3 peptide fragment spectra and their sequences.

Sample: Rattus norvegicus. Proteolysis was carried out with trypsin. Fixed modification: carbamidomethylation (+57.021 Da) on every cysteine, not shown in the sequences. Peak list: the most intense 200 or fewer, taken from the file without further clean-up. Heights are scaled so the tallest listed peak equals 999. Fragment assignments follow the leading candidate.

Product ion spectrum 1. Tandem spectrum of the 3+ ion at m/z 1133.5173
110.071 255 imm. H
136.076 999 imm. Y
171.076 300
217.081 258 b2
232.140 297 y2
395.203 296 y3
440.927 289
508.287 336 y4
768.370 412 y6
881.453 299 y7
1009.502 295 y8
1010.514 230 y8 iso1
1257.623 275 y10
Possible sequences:
#1 TDYDNYVM(ox)FHLVNVNNGETFQLMELYGR (0.90)
Mods: oxidation on M8 | Stretches of unproven order: T1-D2, Y3-E18, T19-F20, M23-E24, G27-R28

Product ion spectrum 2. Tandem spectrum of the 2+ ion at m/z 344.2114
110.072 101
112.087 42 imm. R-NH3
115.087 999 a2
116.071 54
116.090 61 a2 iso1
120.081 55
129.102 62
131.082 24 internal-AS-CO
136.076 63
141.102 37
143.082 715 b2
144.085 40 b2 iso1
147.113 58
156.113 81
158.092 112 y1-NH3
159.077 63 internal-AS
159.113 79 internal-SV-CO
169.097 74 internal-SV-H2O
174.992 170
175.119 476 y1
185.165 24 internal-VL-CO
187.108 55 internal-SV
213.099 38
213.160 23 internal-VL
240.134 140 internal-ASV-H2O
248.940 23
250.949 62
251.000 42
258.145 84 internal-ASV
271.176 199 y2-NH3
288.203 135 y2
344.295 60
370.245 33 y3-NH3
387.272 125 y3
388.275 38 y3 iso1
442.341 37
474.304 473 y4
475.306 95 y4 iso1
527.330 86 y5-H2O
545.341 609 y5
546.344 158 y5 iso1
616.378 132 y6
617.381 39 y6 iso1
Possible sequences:
#1 AAASVLR (0.99)
Mods: none | Stretches of unproven order: none

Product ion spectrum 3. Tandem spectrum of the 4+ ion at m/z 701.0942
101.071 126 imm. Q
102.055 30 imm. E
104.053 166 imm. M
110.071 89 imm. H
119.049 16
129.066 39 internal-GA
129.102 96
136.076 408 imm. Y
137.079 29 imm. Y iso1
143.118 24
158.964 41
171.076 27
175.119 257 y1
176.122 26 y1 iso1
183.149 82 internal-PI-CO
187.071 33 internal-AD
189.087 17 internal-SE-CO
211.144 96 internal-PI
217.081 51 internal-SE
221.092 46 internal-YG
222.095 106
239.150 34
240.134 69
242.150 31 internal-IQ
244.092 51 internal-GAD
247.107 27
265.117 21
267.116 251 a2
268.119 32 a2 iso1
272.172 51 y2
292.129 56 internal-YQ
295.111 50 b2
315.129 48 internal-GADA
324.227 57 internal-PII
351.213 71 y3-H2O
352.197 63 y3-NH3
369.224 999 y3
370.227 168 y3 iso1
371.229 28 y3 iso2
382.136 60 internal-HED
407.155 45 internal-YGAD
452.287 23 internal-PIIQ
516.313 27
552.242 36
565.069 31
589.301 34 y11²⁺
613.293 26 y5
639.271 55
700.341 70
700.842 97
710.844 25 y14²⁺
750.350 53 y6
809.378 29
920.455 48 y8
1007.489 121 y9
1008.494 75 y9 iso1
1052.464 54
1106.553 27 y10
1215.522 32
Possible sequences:
#1 MYQKPIIQSEYGADAVSGLHEDPPR (0.90)
Mods: none | Stretches of unproven order: M1-Y2, Q3-Y11, G12-D14, G18-L19, E21-D22